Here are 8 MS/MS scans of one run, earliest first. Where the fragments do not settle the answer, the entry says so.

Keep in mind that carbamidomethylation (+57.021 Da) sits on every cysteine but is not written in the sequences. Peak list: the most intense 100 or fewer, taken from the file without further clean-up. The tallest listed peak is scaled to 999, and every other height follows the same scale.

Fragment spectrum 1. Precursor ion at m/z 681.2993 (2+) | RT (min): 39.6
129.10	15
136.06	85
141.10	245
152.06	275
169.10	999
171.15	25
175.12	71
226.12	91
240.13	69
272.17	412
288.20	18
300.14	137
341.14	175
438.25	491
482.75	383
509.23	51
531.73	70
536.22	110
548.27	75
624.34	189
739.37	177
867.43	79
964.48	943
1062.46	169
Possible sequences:
1. PAMPQDSVPS(ph)PR [0.99]
Peak identities:
a2: 141.10
b2: 169.10
y1: 175.12
int PQ: 226.12
y2: 272.17
b3: 300.14
int PQD: 341.14
y4-98: 438.25
y9-98(2+): 482.75
y9(2+): 531.73
y4: 536.22
y10-98(2+): 548.27
y6-98: 624.34
y7-98: 739.37
y8-98: 867.43
y9-98: 964.48
y9: 1062.46

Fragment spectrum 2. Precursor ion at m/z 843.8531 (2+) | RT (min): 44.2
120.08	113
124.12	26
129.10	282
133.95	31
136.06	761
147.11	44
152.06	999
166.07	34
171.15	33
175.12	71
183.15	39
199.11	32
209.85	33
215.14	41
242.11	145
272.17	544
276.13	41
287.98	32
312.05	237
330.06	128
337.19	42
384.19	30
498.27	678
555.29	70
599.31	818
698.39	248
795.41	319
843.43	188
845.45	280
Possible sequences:
1. ASTAS(ph)DNDFVTPEPR [0.80]
2. AST(ph)ASDNDFVTPEPR [0.05]
3. none of these [0.15]
The site of the modification is ambiguous.
Peak identities for the leading candidate:
imm. F: 120.08
y1: 175.12
int TP: 199.11
b3-18: 242.11
y2: 272.17
y3-17: 384.19
y4: 498.27
y5: 599.31
y6: 698.39
y7: 845.45

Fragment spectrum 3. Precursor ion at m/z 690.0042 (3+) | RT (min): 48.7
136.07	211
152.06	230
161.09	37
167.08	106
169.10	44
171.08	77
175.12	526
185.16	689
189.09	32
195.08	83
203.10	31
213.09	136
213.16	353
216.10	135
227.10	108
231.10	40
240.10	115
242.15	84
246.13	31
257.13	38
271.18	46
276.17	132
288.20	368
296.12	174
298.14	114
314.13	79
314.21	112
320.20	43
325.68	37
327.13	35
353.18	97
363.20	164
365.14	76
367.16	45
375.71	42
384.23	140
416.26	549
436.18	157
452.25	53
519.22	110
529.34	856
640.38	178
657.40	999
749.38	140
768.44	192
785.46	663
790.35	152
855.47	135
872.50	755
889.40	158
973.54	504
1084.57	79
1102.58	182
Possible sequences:
1. VLTSS(ph)PEATETSQQLQLR [0.75]
2. VLTS(ph)SPEATETSQQLQLR [0.20]
The site of the modification is ambiguous.
Peak identities for the leading candidate:
int TS-28: 161.09
int TS-18: 171.08
y1: 175.12
a2: 185.16
int TS: 189.09
int TE-28: 203.10
int TE-18: 213.09
b2: 213.16
int SQ: 216.10
int PE: 227.10
int TE: 231.10
int QL: 242.15
int QQ: 257.13
y2-17: 271.18
y2: 288.20
int PEA: 298.14
b3: 314.21
y3: 416.26
y4: 529.34
y5-17: 640.38
y5: 657.40
y6-17: 768.44
y6: 785.46
y7-17: 855.47
y7: 872.50
y8: 973.54
y9-18: 1084.57
y9: 1102.58

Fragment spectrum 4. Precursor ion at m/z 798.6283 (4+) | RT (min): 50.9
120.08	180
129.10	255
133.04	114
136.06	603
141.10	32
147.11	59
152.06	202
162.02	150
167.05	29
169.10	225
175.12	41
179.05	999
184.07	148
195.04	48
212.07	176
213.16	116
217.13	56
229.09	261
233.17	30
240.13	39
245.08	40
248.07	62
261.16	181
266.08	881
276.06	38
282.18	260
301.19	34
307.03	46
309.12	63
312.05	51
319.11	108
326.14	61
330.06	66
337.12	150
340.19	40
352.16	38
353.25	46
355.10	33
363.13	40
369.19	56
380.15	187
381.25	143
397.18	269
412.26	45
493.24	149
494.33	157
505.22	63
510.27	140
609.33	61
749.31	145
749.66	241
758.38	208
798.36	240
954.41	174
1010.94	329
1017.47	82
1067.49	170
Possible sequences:
1. NNPAIVIIGNNGQIHYDHQNDGASQALASC [0.90]
Peak identities:
imm. C(cam): 133.04
int PA-28: 141.10
int PA: 169.10
y1: 179.05
b2-17: 212.07
int IV: 213.16
b2: 229.09
y2-18: 248.07
y2: 266.08
int PAI: 282.18
b3-17: 309.12
y3-18: 319.11
b3: 326.14
y3: 337.12
a4: 369.19
b4-17: 380.15
int PAIV: 381.25
b4: 397.18
b5-17: 493.24
int PAIVI: 494.33
b5: 510.27
b6: 609.33

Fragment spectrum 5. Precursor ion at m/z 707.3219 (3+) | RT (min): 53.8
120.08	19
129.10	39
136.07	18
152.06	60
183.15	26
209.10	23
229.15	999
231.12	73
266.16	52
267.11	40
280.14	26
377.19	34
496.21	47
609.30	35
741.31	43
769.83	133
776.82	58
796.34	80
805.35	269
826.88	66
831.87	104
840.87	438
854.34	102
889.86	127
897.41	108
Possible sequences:
1. KHEFMSDTNLS(ph)EHAAIPL [0.55]
2. KHEFMS(ph)DTNLSEHAAIPL [0.20]
3. KHEFMSDT(ph)NLSEHAAIPL [0.10]
The site of the modification is ambiguous.
Peak identities for the leading candidate:
imm. F: 120.08
int HA: 209.10
y2: 229.15
b2: 266.16
int HE: 267.11
int HAA: 280.14
b3-18: 377.19
b13-98(2+): 769.83
b14-98(2+): 805.35
b15-98(2+): 840.87
b14(2+): 854.34
b15(2+): 889.86
b16-98(2+): 897.41

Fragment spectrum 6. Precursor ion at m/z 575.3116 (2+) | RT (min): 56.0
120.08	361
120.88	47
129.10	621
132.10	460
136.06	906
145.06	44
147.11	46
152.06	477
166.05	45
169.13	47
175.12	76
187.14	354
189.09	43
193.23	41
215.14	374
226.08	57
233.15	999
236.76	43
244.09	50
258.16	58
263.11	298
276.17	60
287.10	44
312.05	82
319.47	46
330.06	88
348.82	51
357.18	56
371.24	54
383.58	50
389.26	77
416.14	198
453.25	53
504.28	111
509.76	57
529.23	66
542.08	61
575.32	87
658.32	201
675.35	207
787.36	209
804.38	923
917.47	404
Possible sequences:
1. KFLDGNELTL [0.99]
Peak identities:
imm. F: 120.08
y1: 132.10
y2-18: 215.14
int NE-18: 226.08
y2: 233.15
int NE: 244.09
b2-18: 258.16
b2: 276.17
int DGN: 287.10
int NEL: 357.18
b3-18: 371.24
b3: 389.26
b4: 504.28
b9(2+): 509.76
b6-17: 658.32
b6: 675.35
b7-17: 787.36
b7: 804.38
b8: 917.47

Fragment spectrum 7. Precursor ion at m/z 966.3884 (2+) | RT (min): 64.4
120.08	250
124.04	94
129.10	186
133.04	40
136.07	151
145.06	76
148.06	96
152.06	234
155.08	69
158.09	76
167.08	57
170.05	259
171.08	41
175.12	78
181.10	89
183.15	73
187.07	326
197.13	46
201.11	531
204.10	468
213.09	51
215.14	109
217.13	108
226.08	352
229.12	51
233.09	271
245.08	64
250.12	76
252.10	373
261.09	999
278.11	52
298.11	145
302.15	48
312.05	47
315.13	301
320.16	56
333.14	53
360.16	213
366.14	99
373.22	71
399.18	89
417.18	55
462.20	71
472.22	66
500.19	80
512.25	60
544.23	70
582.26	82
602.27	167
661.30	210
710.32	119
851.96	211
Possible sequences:
1. MEVGPFSTGQES(ph)PTAENA [0.80]
2. none of these [0.20]
Peak identities:
imm. F: 120.08
int GP: 155.08
y2-17: 187.07
y2: 204.10
int EV: 229.12
a2: 233.09
b2: 261.09
int GPF: 302.15
y3-18: 315.13
y3: 333.14
b3: 360.16
b4: 417.18
y6: 602.27
b6: 661.30

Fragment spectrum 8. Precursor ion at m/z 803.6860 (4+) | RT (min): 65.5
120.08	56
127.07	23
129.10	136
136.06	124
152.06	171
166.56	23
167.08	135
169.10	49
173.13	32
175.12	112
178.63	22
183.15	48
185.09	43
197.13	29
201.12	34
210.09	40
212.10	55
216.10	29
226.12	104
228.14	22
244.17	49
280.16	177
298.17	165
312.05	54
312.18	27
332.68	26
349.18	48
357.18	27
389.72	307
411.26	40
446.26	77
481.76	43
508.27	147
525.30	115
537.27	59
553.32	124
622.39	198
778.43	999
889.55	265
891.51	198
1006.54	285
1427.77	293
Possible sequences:
1. PSLLNPTGSILVSS(ph)PLKPNPLDLPQLQHR [0.40]
2. PSLLNPTGS(ph)ILVSSPLKPNPLDLPQLQHR [0.25]
3. PSLLNPTGSILVS(ph)SPLKPNPLDLPQLQHR [0.15]
4. PSLLNPT(ph)GSILVSSPLKPNPLDLPQLQHR [0.15]
The site of the modification is ambiguous.
Peak identities for the leading candidate:
b2-18: 167.08
int SL-28: 173.13
y1: 175.12
b2: 185.09
int SL: 201.12
int NP: 212.10
int PQ: 226.12
int LN: 228.14
b3-18: 280.16
b3: 298.17
y2: 312.18
y5-17(2+): 332.68
y6(2+): 389.72
b4: 411.26
y7(2+): 446.26
b5-17: 508.27
b5: 525.30
int PNPLD: 537.27
y4: 553.32
y6: 778.43
y7: 891.51
y8: 1006.54
y12: 1427.77

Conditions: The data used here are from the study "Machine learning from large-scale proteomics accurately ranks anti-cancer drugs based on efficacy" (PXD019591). The sample was prepared from Homo sapiens. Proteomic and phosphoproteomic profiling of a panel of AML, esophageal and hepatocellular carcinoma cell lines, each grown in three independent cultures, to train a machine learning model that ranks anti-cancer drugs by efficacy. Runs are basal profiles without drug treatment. Experimental condition: material: cancer cell line. The digest was prepared with trypsin. Instrument of acquisition: Q Exactive Plus.